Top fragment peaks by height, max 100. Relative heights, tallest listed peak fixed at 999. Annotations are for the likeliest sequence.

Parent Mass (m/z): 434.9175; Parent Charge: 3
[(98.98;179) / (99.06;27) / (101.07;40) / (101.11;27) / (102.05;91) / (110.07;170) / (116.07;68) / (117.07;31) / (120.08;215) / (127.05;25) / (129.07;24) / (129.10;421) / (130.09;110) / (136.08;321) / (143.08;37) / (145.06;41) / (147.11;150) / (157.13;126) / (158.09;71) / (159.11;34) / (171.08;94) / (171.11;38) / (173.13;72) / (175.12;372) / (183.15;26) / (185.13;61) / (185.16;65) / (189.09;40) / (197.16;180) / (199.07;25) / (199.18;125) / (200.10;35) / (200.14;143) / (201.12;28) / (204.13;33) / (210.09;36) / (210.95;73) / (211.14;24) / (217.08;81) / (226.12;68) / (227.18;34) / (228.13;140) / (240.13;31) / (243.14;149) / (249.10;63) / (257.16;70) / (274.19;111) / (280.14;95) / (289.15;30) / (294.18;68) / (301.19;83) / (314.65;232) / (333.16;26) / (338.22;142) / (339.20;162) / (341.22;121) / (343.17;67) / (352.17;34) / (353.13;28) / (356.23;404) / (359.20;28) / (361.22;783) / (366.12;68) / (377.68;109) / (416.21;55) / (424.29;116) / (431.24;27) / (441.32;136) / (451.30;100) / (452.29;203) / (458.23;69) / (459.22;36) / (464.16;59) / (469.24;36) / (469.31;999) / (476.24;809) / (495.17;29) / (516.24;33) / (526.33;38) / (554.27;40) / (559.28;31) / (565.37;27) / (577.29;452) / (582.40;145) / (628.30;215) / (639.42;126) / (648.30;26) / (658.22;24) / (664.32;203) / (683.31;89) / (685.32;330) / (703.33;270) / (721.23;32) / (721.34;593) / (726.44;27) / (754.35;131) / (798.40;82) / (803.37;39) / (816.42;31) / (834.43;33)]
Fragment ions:
- 469.31: b4
- 476.24: y4
- 361.22: y3
- 721.34: y7
- 577.29: y5
- 356.23: b3
- 175.12: y1
- 703.33: y7-H2O
- 664.32: y6
- 452.29: b4-NH3
- 339.20: b3-NH3
- 243.14: b2
- 582.40: b5
- 200.14: int. NI-CO
- 338.22: b3-H2O
- 228.13: int. NI
- 441.32: a4
- 639.42: b6
- 199.18: int. IL-CO
- 341.22: int. NIL
- 274.19: y2
- 451.30: b4-H2O
- 280.14: y5-H2O(2+)
- 171.08: int. ST-H2O
- 217.08: int. TD
- 158.09: y1-NH3
- 257.16: y2-NH3
- 458.23: y4-H2O
- 226.12: b2-NH3
- 145.06: int. GS
- 189.09: int. ST
- 171.11: int. LG
- 227.18: int. IL
- 352.17: y7-H2O(2+)
- 834.43: y8
- 816.42: y8-H2O
- 559.28: y5-H2O
- 117.07: int. GS-CO
- 289.15: y5(2+)
- 101.11: a1
- 565.37: b5-NH3
- 127.05: int. GS-H2O
- 199.07: int. TD-H2O
Matches:
1. KNILLGSTDSVR - 99%
Formula: C55H99N17O19
Calculated monoisotopic mass: 1301.7303 Da
Precursor mass error: +0.3 ppm
Share of listed intensity explained: 61%
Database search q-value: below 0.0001
Residues whose order the peaks leave open: K1-N2

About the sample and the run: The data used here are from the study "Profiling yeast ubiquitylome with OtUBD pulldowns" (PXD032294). The sample originates from Saccharomyces cerevisiae. Experimental condition: material: whole cell lysate, affinity pulldown eluate; medium: YPD; time: mid-exponential phase. Protein digestion was performed with trypsin. The data come from Q Exactive.